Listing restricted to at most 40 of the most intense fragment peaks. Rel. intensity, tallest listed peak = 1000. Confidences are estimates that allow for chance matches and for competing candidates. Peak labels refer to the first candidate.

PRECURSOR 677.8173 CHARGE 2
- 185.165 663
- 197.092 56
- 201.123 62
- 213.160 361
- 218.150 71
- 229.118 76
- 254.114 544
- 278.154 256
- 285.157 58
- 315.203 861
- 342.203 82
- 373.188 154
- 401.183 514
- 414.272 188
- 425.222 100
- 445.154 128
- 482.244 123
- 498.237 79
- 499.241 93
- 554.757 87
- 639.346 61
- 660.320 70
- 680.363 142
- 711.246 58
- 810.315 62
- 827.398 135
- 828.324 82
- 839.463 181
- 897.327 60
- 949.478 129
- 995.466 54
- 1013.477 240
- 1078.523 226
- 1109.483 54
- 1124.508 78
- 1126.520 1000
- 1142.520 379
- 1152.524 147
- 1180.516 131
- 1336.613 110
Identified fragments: no ion series assigned
Rank 1: no confident match
Precursor neutral mass: 1353.620 Da

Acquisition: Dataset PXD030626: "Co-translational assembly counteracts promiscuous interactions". Sample organism: Saccharomyces cerevisiae. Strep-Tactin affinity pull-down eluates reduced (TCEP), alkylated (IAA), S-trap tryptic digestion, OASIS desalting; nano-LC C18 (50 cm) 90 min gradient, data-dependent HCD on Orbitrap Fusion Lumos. Conditions of this sample: material: affinity pull-down eluate. The enzyme used for digestion was trypsin. The instrument used was Orbitrap Fusion Lumos. Fragment peaks have been charge-reduced to 1+ wherever their charge could be determined.